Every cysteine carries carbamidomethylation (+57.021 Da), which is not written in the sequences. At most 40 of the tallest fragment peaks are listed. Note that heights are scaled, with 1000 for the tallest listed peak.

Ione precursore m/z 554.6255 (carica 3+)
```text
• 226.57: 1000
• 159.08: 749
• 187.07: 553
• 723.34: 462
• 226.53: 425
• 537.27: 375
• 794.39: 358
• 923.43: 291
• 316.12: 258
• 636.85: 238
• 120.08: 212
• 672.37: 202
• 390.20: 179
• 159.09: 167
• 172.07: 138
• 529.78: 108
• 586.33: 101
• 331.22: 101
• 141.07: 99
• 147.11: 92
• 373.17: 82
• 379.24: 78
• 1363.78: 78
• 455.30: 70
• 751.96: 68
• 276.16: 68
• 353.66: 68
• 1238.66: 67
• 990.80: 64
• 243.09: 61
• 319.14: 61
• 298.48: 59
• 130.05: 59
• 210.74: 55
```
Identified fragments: 636.85 is y11++; 120.08 is imm F; 672.37 is y12++; 172.07 is b2; 529.78 is y9++; 586.33 is y10++; 331.22 is y2; 379.24 is y6++; 319.14 is b3
Plausible peptides:
1. GNFATIQ(+0.98)GDIVVDRR | high
Calculated mass: 1660.8533 Da | Error: +0.8 ppm | Explained intensity: 18% | Species: Fervidobacterium gondwanense | Observed mass: 1660.855 Da

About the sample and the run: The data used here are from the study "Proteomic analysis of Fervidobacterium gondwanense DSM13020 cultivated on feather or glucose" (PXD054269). The specimen is from Fervidobacterium gondwanense DSM 13020. The sample: strain: DSM 13020; genome: CP126501. Enzymatic digestion was performed using trypsin. Spectra from Orbitrap Exploris 480.